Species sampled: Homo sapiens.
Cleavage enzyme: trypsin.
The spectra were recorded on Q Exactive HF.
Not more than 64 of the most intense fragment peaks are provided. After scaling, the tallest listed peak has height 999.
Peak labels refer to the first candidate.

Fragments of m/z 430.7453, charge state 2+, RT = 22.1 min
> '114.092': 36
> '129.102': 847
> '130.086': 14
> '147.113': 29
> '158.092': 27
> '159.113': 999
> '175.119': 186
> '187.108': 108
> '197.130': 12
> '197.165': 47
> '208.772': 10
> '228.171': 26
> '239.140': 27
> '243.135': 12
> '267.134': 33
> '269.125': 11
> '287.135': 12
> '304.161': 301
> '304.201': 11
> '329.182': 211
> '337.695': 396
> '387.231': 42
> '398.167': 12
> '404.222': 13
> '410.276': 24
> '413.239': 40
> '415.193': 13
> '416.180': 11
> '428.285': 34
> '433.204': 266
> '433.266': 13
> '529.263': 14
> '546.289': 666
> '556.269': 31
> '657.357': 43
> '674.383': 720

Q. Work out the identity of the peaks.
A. 175.119 (y1 +R) | 304.161 (y2 +E) | 433.204 (y3 +E) | 546.289 (y4 +I) | 674.383 (y5 +K) | 337.695 (y5(2+)) | 387.231 (y6(2+) +V) | 187.108 (b2 +SV) | 428.285 (b4 +KI) | 158.092 (y1-NH3) | 287.135 (y2-NH3) | 415.193 (y3-H2O) | 416.180 (y3-NH3) | 529.263 (y4-NH3) | 657.357 (y5-NH3) | 329.182 (y5-NH3(2+)) | 410.276 (b4-H2O) | 159.113 (a2) | 228.171 (VK internal) | 243.135 (IE internal)

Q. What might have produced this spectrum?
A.
1. SVKIEER (0.99)

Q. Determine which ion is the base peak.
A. The ion a2 accounts for m/z 159.113: the first 2 residues (SV), charge 1+, minus CO.

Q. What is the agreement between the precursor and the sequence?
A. That is an error of -0.3 ppm, since the calculated m/z is 430.7454.

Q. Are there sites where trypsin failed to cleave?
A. Cleavage was missed after K3, for a total of 1.